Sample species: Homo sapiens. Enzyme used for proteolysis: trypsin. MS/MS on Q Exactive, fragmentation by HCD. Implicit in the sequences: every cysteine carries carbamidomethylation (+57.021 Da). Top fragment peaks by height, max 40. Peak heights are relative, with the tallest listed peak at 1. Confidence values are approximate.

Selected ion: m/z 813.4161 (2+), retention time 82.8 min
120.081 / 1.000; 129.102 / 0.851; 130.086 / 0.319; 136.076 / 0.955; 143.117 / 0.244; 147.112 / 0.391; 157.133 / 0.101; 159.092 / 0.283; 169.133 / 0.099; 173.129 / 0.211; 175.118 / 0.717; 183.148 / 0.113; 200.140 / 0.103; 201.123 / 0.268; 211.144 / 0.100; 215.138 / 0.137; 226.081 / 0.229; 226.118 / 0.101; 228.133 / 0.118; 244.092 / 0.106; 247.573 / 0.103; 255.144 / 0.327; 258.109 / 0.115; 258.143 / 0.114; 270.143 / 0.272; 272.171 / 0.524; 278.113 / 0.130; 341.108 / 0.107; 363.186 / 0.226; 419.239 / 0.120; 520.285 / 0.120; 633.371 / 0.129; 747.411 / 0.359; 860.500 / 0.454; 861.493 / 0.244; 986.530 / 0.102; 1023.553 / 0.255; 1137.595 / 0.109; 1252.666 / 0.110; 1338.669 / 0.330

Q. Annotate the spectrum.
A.
175.118  y1 +R
272.171  y2 +P
419.239  y3 +F
520.285  y4 +T
633.371  y5 +L
747.411  y6 +N
860.500  y7 +L
1023.553  y8 +Y
1137.595  y9 +N
1338.669  y11 +SN
255.144  y2-NH3
270.143  b3-H2O
173.129  internal SI-CO
200.140  internal LN-CO
201.123  internal SI
215.138  internal LT
228.133  internal LN
278.113  internal NY
120.081  F immonium
136.076  Y immonium

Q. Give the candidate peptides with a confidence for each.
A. SSISNNYLNLTFPR, high, 98%

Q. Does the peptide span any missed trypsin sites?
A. Count: 0.

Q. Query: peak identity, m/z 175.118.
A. The m/z 175.118 peak is y1, meaning the last residue (R), charge 1+.